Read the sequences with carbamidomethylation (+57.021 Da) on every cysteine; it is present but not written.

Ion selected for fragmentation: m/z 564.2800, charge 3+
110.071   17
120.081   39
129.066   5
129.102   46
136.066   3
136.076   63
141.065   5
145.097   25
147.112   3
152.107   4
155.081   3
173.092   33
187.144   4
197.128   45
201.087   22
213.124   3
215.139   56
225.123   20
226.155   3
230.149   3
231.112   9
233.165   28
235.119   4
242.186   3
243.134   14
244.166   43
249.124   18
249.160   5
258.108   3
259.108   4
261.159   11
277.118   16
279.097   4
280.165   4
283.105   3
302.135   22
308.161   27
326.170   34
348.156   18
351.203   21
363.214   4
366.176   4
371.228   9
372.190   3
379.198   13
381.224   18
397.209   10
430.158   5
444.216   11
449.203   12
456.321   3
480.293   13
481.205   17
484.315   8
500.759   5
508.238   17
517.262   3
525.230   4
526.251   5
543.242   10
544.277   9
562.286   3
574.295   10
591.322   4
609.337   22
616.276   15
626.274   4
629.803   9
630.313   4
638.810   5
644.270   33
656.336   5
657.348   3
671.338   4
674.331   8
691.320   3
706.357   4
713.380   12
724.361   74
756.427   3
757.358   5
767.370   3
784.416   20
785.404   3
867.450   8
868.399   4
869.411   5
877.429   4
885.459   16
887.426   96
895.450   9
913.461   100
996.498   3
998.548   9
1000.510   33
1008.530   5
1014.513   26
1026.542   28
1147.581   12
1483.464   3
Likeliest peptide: ELTAEFLYDEVHPK, probability 0.99
PTMs: none; Monoisotopic mass: 1689.8250 Da; Matched intensity: 62%; Protein: Twinfilin-2 (TWF2, Q6IBS0); Position in protein: 302-315; Organism: Homo sapiens
Fragment matches: imm H = 110.071 | imm F = 120.081 | y1-H2O = 129.102 | imm Y = 136.076 | int(TA-CO) = 145.097 | y1 = 147.112 | int(TA-H2O) = 155.081 | int(TA) = 173.092 | int(AE) = 201.087 | a2 = 215.139 | b2-H2O = 225.123 | y2-H2O = 226.155 | int(FL-CO) = 233.165 | int(HP) = 235.119 | b2 = 243.134 | y2 = 244.166 | int(EF-CO) = 249.124 | int(EF-H2O) = 259.108 | int(FL) = 261.159 | int(EF) = 277.118 | int(YD) = 279.097 | int(TAE) = 302.135 | b3-H2O = 326.170 | int(AEF) = 348.156 | y3-H2O = 363.214 | int(EVH) = 366.176 | y3 = 381.224 | b4-H2O = 397.209 | y7^2+ = 444.216 | int(TAEF) = 449.203 | y4 = 480.293 | int(DEVH) = 481.205 | y8^2+ = 500.759 | b5-H2O = 526.251 | y9^2+ = 574.295 | y5-H2O = 591.322 | y5 = 609.337 | y10-H2O^2+ = 629.803 | y10^2+ = 638.810 | y11^2+ = 674.331 | b6 = 691.320 | y6-H2O = 706.357 | y6 = 724.361 | y7-H2O = 869.411 | y7 = 887.426 | y8 = 1000.510 | y9 = 1147.581

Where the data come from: Taxonomy: Homo sapiens. The data were collected using HCD fragmentation.